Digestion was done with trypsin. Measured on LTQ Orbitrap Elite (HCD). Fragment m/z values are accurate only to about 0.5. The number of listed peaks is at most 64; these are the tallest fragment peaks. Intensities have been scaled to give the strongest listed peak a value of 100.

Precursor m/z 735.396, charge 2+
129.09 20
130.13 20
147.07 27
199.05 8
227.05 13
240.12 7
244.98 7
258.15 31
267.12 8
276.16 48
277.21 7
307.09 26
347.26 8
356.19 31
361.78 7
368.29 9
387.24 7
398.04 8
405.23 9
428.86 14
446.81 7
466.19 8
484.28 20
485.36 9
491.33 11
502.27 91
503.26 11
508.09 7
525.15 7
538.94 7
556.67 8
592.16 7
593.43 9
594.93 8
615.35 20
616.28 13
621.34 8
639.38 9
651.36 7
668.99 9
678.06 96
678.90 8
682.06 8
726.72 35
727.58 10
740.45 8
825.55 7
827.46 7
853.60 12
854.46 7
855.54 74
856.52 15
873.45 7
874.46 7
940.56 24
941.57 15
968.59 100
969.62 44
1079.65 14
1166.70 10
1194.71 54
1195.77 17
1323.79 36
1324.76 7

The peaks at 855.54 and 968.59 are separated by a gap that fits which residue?
Gap: 113.05 | Match: leucine or isoleucine (L/I) | Residue mass: 113.08

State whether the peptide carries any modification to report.
No modification to report.

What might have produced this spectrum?
DIRVIEELPEEK - 0.99

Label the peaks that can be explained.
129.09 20 y1-H2O
130.13 20 unassigned
147.07 27 y1
199.05 8 unassigned
227.05 13 unassigned
240.12 7 unassigned
244.98 7 unassigned
258.15 31 y2-H2O
267.12 8 unassigned
276.16 48 y2
277.21 7 unassigned
307.09 26 unassigned
347.26 8 unassigned
356.19 31 unassigned
361.78 7 unassigned
368.29 9 b3-NH3
387.24 7 y3-H2O
398.04 8 unassigned
405.23 9 y3
428.86 14 unassigned
446.81 7 unassigned
466.19 8 b4-H2O
484.28 20 b4
485.36 9 unassigned
491.33 11 unassigned
502.27 91 y4
503.26 11 y4+i
508.09 7 unassigned
525.15 7 unassigned
538.94 7 unassigned
556.67 8 unassigned
592.16 7 unassigned
593.43 9 unassigned
594.93 8 unassigned
615.35 20 y5
616.28 13 unassigned
621.34 8 y10(2+)
639.38 9 unassigned
651.36 7 unassigned
668.99 9 y11-H2O(2+)
678.06 96 y11(2+)
678.90 8 unassigned
682.06 8 unassigned
726.72 35 precursor-H2O(2+)
727.58 10 unassigned
740.45 8 unassigned
825.55 7 unassigned
827.46 7 a7
853.60 12 unassigned
854.46 7 unassigned
855.54 74 b7
856.52 15 b7+i
873.45 7 y7
874.46 7 unassigned
940.56 24 a8
941.57 15 unassigned
968.59 100 b8
969.62 44 b8+i
1079.65 14 unassigned
1166.70 10 a10
1194.71 54 b10
1195.77 17 b10+i
1323.79 36 b11
1324.76 7 b11+i

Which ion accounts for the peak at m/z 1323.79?
The ion b11 gives the peak at m/z 1323.79; it corresponds to the first 11 residues (DIRVIEELPEE), charge 1+.